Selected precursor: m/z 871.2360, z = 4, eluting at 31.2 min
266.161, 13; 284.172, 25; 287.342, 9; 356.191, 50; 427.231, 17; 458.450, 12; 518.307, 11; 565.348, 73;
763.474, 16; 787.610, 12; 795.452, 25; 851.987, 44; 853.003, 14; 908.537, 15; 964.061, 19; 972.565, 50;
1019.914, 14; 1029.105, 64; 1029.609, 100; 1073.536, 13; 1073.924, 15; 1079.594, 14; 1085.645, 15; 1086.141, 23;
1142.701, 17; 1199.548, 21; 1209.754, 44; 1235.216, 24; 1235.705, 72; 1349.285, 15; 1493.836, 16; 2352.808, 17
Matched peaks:
284.172: y2+ +HK
565.348: y5+ +PAI
763.474: y7+ +VV
1209.754: y11+
795.452: y14++ +NEH
851.987: y15++ +I
908.537: y16++ +L
972.565: y17++ +Q
1029.105: y18++ +I
1085.645: y19++ +I
1235.216: y22++ +GEL
1349.285: y24++ +DL
356.191: b3+ +[+57.0215]-GIQ
427.231: b4+ +A
1199.548: b11+
266.161: y2-H2O+
964.061: y17-NH3++
1029.609: y18++ 13C
1086.141: y19++ 13C
Rank 1: [+57.0215]-GIQAQETDLGELIIQLINEHPVHIVVPAIHK [moderate, 65%]; alternatively other [very weak, 35%]

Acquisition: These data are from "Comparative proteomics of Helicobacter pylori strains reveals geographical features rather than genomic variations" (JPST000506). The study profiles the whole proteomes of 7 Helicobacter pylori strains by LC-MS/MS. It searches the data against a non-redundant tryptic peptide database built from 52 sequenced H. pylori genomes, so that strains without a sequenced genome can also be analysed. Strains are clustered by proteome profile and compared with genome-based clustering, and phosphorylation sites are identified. Enzymatic digestion was performed using trypsin.